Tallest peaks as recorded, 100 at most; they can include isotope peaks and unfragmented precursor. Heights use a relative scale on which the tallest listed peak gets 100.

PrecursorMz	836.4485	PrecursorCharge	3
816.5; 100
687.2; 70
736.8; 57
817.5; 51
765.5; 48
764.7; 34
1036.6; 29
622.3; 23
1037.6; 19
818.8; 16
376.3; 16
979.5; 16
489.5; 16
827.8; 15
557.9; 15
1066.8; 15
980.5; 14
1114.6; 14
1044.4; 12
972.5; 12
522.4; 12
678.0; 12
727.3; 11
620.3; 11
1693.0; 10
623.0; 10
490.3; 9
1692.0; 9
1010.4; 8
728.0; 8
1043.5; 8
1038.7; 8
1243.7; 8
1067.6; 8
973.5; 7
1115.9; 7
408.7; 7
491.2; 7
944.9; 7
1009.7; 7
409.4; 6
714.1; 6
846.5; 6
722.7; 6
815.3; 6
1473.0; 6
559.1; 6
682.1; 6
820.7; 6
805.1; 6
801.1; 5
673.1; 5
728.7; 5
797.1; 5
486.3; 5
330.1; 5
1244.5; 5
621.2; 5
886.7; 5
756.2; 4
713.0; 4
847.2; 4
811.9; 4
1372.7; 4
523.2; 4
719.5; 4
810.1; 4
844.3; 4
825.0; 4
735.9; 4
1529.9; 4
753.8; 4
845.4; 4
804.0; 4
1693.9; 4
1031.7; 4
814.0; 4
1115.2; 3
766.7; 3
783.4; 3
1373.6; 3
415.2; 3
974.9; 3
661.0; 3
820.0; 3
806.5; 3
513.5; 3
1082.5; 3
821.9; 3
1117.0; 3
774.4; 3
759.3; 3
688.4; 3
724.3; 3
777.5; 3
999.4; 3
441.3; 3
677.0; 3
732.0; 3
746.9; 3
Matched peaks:
* 376.3 = y1
* 408.7 = y5^2+
* 489.5 = y2
* 522.4 = b8^2+
* 557.9 = b9^2+
* 620.3 = y3
* 621.2 = y3 isotope
* 622.3 = b10^2+
* 678.0 = b11-H2O^2+
* 687.2 = b11^2+
* 719.5 = y4
* 727.3 = b12-H2O^2+
* 736.8 = b12^2+
* 764.7 = b13^2+
* 816.5 = y5
* 817.5 = y5 isotope
* 846.5 = b14^2+
* 972.5 = b7
* 973.5 = b7 isotope
* 974.9 = y16^2+
* 979.5 = y6
* 1010.4 = b17^2+
* 1036.6 = y7
* 1037.6 = y7 isotope
* 1043.5 = b8
* 1066.8 = b18^2+
* 1114.6 = b9
* 1243.7 = b10
* 1244.5 = b10 isotope
* 1372.7 = b11
* 1373.6 = b11 isotope
Call: [TMT6plex]-DVDDGLQAAEEVGYPVMIK[TMT6plex]
ID confidence: 0.99
Alternative assignments: -
PTMs: a TMT 6/10/11-plex tag on the N-terminus and a TMT 6/10/11-plex tag on K19
Formula: C105[13C]8H181N23[15N]2O36S
Monoisotopic mass: 2506.3031 Da
Share of listed intensity explained: 59%
From protein: Acetyl-CoA carboxylase 1 (ACACA, Q13085)
Location: 293-311

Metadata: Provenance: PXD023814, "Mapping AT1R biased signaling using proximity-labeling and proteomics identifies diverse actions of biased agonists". The specimen is from Homo sapiens. Sample details: material: cells (streptavidin-enriched proximity-labeled proteins); genotype: doxycycline-inducible AT1R-APEX overexpression; extract: biotin-streptavidin enrichment; method: TMT multiplexed labeling, Orbitrap. Digest: trypsin. Fragmentation was carried out by CID. Fragment tolerance: 0.5 m/z.